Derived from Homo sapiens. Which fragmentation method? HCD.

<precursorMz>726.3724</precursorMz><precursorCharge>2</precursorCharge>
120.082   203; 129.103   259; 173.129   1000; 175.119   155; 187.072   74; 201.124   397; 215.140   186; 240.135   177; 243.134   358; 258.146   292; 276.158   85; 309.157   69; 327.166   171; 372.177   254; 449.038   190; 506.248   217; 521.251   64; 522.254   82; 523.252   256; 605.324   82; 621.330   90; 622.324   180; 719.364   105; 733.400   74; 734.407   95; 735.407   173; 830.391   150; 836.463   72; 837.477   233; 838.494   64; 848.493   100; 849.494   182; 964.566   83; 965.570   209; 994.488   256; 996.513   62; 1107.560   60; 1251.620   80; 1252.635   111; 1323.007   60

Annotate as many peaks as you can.
F immonium 120.082 | y1-H2O+ 129.103 | a2+ 173.129 | b2+ 201.124 | b3-H2O+ 240.135 | b3+ 258.146 | y2+ 276.158 | b4-H2O+ 327.166 | y4+ 506.248 | b6+ 605.324 | y6+ 719.364 | b7+ 733.400 | b8-NH3+ 830.391 | y8+ 994.488 | y9+ 1107.560 | y11+ 1251.620 | y11+ iso1 1252.635

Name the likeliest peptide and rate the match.
SLGSLFQNVTEEK (confidence 99%)

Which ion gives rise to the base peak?
The peak at m/z 173.129 belongs to a2+, i.e. the first 2 residues (SL), charge 1+, minus CO.

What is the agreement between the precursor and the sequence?
Computed m/z 726.3725, giving -0.1 ppm error.